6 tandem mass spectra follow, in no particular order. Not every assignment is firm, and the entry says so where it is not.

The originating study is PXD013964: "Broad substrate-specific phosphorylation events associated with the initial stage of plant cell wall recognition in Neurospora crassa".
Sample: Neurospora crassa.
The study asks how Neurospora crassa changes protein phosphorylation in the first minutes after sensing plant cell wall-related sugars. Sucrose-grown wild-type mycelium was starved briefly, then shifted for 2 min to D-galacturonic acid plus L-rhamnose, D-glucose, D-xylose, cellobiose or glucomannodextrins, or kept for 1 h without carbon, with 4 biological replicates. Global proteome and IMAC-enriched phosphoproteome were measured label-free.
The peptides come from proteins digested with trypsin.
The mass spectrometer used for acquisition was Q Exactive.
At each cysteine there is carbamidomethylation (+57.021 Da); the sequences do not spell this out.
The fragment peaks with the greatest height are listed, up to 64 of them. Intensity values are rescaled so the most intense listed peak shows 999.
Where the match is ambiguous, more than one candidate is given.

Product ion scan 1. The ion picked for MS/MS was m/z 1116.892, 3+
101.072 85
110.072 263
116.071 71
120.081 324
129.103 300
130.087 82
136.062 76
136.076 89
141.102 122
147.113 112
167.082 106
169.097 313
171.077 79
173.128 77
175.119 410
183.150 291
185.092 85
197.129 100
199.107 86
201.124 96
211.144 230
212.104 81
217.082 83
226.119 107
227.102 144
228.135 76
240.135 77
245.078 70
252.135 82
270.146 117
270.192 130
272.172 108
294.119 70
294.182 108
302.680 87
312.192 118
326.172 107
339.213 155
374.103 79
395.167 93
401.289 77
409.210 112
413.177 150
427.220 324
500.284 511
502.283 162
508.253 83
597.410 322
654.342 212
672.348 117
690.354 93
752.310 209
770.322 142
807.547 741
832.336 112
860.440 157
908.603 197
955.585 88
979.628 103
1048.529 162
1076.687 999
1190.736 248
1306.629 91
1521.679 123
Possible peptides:
#1 RLS[Phospho]YSTPSQSTDTDPLTDLNPATPLPVLIR (prob. 0.65)
#2 RLSYST[Phospho]PSQSTDTDPLTDLNPATPLPVLIR (prob. 0.10)
#3 RLSYS[Phospho]TPSQSTDTDPLTDLNPATPLPVLIR (prob. 0.05)
#4 something unlisted (prob. 0.20)
Same sequence; the site is what is uncertain.
Marked peaks (best match):
m/z 1076.687: y10
m/z 807.547: y7
m/z 175.119: y1
m/z 427.220: TDPL internal
m/z 597.410: y5
m/z 1190.736: y11
m/z 908.603: y8
m/z 502.283: b4-H3PO4
m/z 339.213: b3-H3PO4
m/z 770.322: b6-H2O
m/z 270.192: b2
m/z 1521.679: b14-H3PO4
m/z 312.192: PLT internal
m/z 270.146: PAT internal
m/z 294.182: PLT-H2O internal
m/z 326.172: DPL internal
m/z 979.628: y9
m/z 690.354: b6-H3PO4
m/z 136.076: Y immonium
m/z 101.072: Q immonium
m/z 252.135: PAT-H2O internal
m/z 401.289: y3

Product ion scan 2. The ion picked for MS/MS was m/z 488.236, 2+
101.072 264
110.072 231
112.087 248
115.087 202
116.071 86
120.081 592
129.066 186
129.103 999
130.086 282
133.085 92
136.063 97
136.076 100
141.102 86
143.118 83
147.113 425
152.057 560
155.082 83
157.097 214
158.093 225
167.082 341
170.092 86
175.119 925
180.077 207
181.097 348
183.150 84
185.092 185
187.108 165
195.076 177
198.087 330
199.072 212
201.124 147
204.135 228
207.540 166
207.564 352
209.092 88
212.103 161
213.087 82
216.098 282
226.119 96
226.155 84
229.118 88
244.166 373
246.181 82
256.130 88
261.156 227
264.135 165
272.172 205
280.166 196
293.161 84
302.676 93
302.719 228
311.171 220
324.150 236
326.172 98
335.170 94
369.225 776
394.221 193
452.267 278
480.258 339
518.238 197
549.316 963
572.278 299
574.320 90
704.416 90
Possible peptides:
#1 QSLPT[Phospho]PPR (prob. 0.99)
Monoisotopic mass: 974.4586 Da
Marked peaks:
m/z 549.316: y5-H3PO4
m/z 175.119: y1
m/z 369.225: y3
m/z 198.087: b2-H2O
m/z 216.098: b2
m/z 452.267: y4-H3PO4
m/z 101.072: a1
m/z 112.087: R-NH3 immonium
m/z 324.150: y5++
m/z 158.093: y1-NH3
m/z 311.171: b3-H2O
m/z 199.072: b2-NH3
m/z 272.172: y2

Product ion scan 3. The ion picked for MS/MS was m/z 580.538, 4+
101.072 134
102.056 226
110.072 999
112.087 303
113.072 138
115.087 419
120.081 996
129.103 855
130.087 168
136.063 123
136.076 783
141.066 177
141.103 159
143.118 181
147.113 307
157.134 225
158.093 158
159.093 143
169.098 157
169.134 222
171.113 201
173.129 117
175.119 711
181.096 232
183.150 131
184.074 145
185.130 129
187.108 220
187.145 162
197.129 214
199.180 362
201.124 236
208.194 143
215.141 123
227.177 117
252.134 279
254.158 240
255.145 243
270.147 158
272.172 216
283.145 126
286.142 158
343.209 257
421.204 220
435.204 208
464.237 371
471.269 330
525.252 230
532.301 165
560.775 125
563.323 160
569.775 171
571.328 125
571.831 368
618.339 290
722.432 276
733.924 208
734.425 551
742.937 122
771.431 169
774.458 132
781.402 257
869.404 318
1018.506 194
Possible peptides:
#1 RTHS[Phospho]PPIPTAIASEYFQAPR (prob. 0.80)
#2 RT[Phospho]HSPPIPTAIASEYFQAPR (prob. 0.10)
Same sequence; the site is what is uncertain.
Marked peaks (best match):
m/z 110.072: H immonium
m/z 120.081: F immonium
m/z 136.076: Y immonium
m/z 175.119: y1
m/z 464.237: b4-H3PO4
m/z 471.269: y4
m/z 869.404: b7
m/z 112.087: R-NH3 immonium
m/z 618.339: y5
m/z 252.134: PTA-H2O internal
m/z 343.209: y3
m/z 781.402: y6
m/z 255.145: y2-NH3
m/z 525.252: b9-H2O++
m/z 102.056: E immonium
m/z 157.134: AI-CO internal
m/z 272.172: y2
m/z 435.204: b7++
m/z 569.775: b10++
m/z 771.431: b7-H3PO4
m/z 141.103: AP-CO internal
m/z 270.147: PTA internal
m/z 158.093: y1-NH3
m/z 169.098: AP internal
m/z 101.072: Q immonium
m/z 185.130: AI internal
m/z 560.775: b10-H2O++

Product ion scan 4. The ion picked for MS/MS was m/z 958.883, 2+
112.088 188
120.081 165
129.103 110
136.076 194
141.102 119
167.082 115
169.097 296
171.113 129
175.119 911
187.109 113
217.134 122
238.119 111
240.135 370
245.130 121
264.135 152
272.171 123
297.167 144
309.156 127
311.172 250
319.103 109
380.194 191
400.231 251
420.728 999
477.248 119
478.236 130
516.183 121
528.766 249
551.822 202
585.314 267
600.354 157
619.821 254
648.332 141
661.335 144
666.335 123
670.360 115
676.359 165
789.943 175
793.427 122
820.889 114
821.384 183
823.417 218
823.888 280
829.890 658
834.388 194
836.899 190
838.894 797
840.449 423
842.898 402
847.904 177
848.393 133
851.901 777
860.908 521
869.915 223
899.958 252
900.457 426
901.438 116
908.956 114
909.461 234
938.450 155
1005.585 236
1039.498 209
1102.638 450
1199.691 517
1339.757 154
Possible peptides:
#1 [Gln->pyro-Glu]-QS[Phospho]SNTS[Phospho]LTDFNTFRR (prob. 0.40)
#2 [Gln->pyro-Glu]-QSS[Phospho]NTS[Phospho]LTDFNTFRR (prob. 0.20)
#3 [Gln->pyro-Glu]-QSSNT[Phospho]S[Phospho]LTDFNTFRR (prob. 0.15)
#4 something unlisted (prob. 0.25)
Same sequence; the site is what is uncertain.
Marked peaks (best match):
m/z 175.119: y1
m/z 840.449: y6
m/z 585.314: y9++
m/z 619.821: y10-H3PO4++
m/z 528.766: y8++
m/z 823.417: y6-NH3
m/z 1039.498: y8-NH3
m/z 112.088: R-NH3 immonium
m/z 120.081: F immonium
m/z 676.359: y5-NH3
m/z 938.450: y7-NH3
m/z 478.236: y7++

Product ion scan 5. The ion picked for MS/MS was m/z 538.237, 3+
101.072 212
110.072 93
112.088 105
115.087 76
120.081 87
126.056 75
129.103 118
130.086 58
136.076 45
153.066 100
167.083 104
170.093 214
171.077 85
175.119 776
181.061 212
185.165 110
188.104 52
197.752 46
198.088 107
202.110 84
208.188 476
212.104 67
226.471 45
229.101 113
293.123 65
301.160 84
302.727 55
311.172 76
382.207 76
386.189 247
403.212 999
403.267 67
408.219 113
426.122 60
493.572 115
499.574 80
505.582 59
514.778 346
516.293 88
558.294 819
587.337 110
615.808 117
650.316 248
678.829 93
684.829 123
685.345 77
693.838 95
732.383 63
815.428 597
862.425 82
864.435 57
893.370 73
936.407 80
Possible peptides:
#1 QSS[Phospho]DSGRPMAIPMR (prob. 0.85)
#2 QS[Phospho]SDSGRPMAIPMR (prob. 0.10)
Same sequence; the site is what is uncertain.
Monoisotopic mass: 1611.6899 Da
Marked peaks (best match):
m/z 403.212: y3
m/z 558.294: y10++
m/z 175.119: y1
m/z 815.428: y7
m/z 514.778: y9++
m/z 650.316: y12-H3PO4++
m/z 386.189: y3-NH3
m/z 101.072: a1
m/z 615.808: y11++
m/z 229.101: PM internal
m/z 408.219: y7++
m/z 587.337: y5
m/z 198.088: b2-H2O
m/z 112.088: R-NH3 immonium
m/z 693.838: y13-H3PO4++
m/z 516.293: y4
m/z 202.110: y3++
m/z 301.160: SGR internal
m/z 505.582: prec-H3PO4+++
m/z 188.104: a2

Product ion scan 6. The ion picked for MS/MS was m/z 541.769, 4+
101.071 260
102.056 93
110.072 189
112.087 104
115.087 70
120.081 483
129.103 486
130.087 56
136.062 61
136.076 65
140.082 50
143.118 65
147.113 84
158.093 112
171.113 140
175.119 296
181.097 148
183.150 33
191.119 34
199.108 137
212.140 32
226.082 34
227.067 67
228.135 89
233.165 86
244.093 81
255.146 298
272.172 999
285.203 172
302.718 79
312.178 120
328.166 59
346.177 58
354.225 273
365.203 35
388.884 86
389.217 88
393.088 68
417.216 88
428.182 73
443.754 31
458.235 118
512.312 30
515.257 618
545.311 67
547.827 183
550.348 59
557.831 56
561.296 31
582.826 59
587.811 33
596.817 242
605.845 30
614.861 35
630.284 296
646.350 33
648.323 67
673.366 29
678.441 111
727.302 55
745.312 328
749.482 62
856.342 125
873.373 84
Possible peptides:
#1 RKS[Phospho]PVKPTFAVQDDGGEPR (prob. 0.99)
Monoisotopic mass: 2163.0474 Da
Marked peaks:
m/z 272.172: y2
m/z 515.257: y5
m/z 120.081: F immonium
m/z 745.312: y7
m/z 255.146: y2-NH3
m/z 175.119: y1
m/z 630.284: y6
m/z 354.225: b3-H3PO4
m/z 101.071: Q immonium
m/z 596.817: b10++
m/z 547.827: b10-H3PO4++
m/z 285.203: b2
m/z 181.097: PT-H2O internal
m/z 171.113: AV internal
m/z 199.108: PT internal
m/z 856.342: y8-NH3
m/z 458.235: y4
m/z 158.093: y1-NH3
m/z 678.441: b6-H3PO4
m/z 112.087: R-NH3 immonium
m/z 102.056: E immonium
m/z 228.135: VQ internal
m/z 417.216: PTFA internal
m/z 873.373: y8
m/z 244.093: QD internal
m/z 428.182: y8-H2O++
m/z 648.323: b5
m/z 143.118: AV-CO internal
m/z 550.348: b5-H3PO4
m/z 328.166: PTF-H2O internal
m/z 346.177: PTF internal
m/z 727.302: y7-H2O
m/z 587.811: b10-H2O++
m/z 646.350: b11++
m/z 561.296: b9++
m/z 512.312: b9-H3PO4++